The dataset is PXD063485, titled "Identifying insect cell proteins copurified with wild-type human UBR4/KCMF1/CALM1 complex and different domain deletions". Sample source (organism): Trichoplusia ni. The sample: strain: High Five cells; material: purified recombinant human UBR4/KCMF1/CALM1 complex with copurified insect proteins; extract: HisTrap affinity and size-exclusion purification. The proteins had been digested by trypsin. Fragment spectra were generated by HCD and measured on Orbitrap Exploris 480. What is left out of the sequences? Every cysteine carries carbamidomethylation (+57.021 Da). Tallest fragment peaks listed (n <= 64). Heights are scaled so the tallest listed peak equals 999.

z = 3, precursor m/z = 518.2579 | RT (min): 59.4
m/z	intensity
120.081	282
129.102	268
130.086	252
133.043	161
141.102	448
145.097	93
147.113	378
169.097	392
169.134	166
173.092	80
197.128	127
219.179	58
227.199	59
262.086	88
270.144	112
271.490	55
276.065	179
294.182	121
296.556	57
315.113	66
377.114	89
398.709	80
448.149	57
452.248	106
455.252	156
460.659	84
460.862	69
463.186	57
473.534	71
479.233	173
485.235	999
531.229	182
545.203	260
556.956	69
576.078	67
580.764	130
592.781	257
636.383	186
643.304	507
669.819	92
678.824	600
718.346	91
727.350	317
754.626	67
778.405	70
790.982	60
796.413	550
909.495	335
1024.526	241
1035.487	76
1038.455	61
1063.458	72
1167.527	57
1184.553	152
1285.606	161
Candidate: VPATCDICSRVFK
Est. probability: 99%
Mods: only the fixed ones
Formula: C66H109N19O20S2
Mass error: -1.2 ppm
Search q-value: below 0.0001
From protein: Zinc finger protein 77-like (LOC113497930, A0A7E5VZM4)
Position in protein: 313-325
Taxon: Trichoplusia ni
Stretches of unproven order: S9-R10
What each peak is: y12³⁺ at 485.235, y11²⁺ at 678.824, y6 at 796.413, y10²⁺ at 643.304, internal PA-CO at 141.102, internal PA at 169.097, y1 at 147.113, y7 at 909.495, y12²⁺ at 727.350, imm. F at 120.081, y1-H2O at 129.102, internal PATCD at 545.203, y9²⁺ at 592.781, y1-NH3 at 130.086, y8 at 1024.526, y5 at 636.383, internal CD at 276.065, a2 at 169.134, y10 at 1285.606, imm. C(cam) at 133.043, y7²⁺ at 455.252, y9 at 1184.553, b10²⁺ at 580.764, b2 at 197.128, y2 at 294.182, internal PAT at 270.144, internal AT-CO at 145.097, y11-H2O²⁺ at 669.819, y12-H2O²⁺ at 718.346, internal TCD at 377.114, internal TC at 262.086, internal AT at 173.092, y6²⁺ at 398.709, y6-H2O at 778.405, y9-NH3 at 1167.527, internal ATCD at 448.149